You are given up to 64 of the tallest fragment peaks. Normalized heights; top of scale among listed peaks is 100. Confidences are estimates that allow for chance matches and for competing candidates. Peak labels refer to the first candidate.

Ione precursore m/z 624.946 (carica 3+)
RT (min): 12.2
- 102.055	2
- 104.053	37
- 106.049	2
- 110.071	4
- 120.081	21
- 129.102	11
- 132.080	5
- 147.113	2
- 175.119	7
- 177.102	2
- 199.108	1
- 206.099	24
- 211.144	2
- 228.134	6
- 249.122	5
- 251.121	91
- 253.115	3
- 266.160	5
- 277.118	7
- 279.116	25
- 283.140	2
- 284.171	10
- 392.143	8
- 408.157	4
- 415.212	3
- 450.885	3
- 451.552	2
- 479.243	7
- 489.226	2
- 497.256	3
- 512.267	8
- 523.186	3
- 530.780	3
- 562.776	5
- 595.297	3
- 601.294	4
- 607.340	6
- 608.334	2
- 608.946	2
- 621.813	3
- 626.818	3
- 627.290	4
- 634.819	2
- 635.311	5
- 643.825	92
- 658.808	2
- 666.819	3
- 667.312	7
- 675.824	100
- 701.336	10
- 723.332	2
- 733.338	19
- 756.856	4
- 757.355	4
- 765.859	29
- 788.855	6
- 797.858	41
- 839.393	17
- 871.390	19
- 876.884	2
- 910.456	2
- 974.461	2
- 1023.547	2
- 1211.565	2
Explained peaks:
675.824,y11++
643.825,y11-CH4SO++
251.121,a2+
797.858,y13++
104.053,Imm-M
765.859,y13-CH4SO++
279.116,b2+
120.081,Imm-F
733.338,y12++
871.390,y14++
839.393,y14-CH4SO++
701.336,y12-CH4SO++
392.143,int. FED
277.118,int. FE
175.119,y1+
667.312,y11-NH3++
788.855,y13-H2O++
249.122,int. FE-CO
562.776,y9++
408.157,b3+
530.780,y9-CH4SO++
523.186,b4+
666.819,y11-H2O++
489.226,y12+++
102.055,Imm-E
Call: MFEDPETTRQM(ox)QSTR (prob. 99%)
Modifications: oxidation on M11; Monoisotopic mass: 1871.8142 Da; Share of listed intensity explained: 77%; Protein match: Eukaryotic translation initiation factor 3 subunit E (EIF3E, P60228); Species: Homo sapiens; Measured neutral mass: 1871.816 Da

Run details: Taxonomy: Homo sapiens. The digestion used trypsin. Fragmentation by HCD.